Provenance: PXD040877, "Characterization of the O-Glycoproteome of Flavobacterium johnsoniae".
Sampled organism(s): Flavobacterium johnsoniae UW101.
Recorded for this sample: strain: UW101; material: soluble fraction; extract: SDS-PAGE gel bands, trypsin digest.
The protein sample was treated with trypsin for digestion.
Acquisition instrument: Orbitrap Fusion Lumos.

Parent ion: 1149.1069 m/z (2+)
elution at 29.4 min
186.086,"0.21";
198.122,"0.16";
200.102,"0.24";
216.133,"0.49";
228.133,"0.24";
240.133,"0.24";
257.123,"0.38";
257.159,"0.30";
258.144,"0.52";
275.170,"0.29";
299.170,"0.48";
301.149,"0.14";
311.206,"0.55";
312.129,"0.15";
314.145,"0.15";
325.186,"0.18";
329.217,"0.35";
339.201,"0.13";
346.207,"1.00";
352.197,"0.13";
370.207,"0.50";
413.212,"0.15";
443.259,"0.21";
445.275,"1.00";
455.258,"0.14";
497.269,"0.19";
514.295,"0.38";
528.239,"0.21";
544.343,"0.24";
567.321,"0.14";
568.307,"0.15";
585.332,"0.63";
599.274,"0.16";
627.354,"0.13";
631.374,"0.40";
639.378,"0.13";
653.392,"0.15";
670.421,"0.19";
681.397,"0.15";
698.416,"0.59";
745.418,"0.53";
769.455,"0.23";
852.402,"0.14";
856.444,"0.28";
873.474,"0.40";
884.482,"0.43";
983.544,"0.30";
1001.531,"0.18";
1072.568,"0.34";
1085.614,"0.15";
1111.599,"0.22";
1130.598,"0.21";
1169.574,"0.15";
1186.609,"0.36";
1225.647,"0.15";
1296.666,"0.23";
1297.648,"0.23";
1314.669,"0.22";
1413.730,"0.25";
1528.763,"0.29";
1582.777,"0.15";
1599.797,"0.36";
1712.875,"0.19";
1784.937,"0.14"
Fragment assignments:
- 275.170: y2
- 346.207: y3
- 445.275: y4
- 544.343: y5
- 631.374: y6
- 745.418: y7
- 873.474: y8
- 1001.531: y9
- 1072.568: y10
- 1186.609: y11
- 1314.669: y12
- 1413.730: y13
- 1528.763: y14
- 1599.797: y15
- 1712.875: y16
- 216.133: b2
- 329.217: b3
- 443.259: b4
- 514.295: b5
- 585.332: b6
- 698.416: b7
- 769.455: b8
- 884.482: b9
- 983.544: b10
- 1111.599: b11
- 1225.647: b12
- 257.159: y2-H2O
- 258.144: y2-NH3
- 856.444: y8-NH3
- 1297.648: y12-NH3
- 1582.777: y15-NH3
- 198.122: b2-H2O
- 311.206: b3-H2O
- 497.269: b5-NH3
- 567.321: b6-H2O
- 568.307: b6-NH3
- 670.421: a7
- 186.086: int. NA
- 200.102: int. AQ
- 228.133: int. LN
- 257.123: int. QQ
- 299.170: int. LNA
- 301.149: int. NSV
- 314.145: int. QNA
- 370.207: int. LNAA
- 413.212: int. VQNA
Best hit: SKLNAALADVQNAQQNSVVAQK
Confidence: 0.99
Calculated monoisotopic mass: 2296.2135 Da
Error: -6.2 ppm
Matched intensity: 84%
Bond coverage: 19 of 21
Protein match: Secretion protein HlyD family protein (Fjoh_1354, A5FK85)
Protein's organism: Flavobacterium johnsoniae